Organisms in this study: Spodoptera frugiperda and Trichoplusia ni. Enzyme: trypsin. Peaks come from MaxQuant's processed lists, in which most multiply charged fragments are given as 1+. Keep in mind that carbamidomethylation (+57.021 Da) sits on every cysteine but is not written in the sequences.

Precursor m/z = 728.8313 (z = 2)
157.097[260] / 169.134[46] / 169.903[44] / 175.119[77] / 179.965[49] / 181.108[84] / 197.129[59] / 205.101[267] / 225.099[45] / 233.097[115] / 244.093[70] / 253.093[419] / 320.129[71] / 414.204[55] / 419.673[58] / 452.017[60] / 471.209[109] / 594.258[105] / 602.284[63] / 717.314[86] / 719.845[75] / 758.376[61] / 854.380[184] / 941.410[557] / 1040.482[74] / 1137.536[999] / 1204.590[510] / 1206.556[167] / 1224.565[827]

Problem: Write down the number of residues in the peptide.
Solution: A total of 12 residues.

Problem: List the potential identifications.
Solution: TMSPVSHDTYYR
Confidence: almost certain, 99%
Lower-ranked matches: none close

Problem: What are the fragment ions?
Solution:
1137.536	y(9)+
1224.565	y(10)+
941.410	y(7)+
253.093	int(HD)
205.101	a(2)+
854.380	y(6)+
1206.556	y(10)-H2O+
233.097	b(2)+
471.209	y(7)++
717.314	y(5)+
175.119	y(1)+
1040.482	y(8)+
320.129	b(3)+
602.284	y(4)+
197.129	int(PV)
169.134	int(PV-CO)
225.099	int(SH)

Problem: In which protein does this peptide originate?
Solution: Uncharacterized protein LOC118261877 (LOC118261877, A0A9R0E1E9, Spodoptera frugiperda), residues 539 to 550; number of other genes with the same peptide: 1.

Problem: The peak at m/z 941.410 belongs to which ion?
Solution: What appears at m/z 941.410 is y(7)+, namely the last 7 residues (SHDTYYR), charge 1+.

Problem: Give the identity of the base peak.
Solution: m/z: 1137.536 | Ion: y(9)+ | Description: the last 9 residues (PVSHDTYYR), charge 1+

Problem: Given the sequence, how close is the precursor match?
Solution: theoretical_mz=728.8299; error=+1.9 ppm.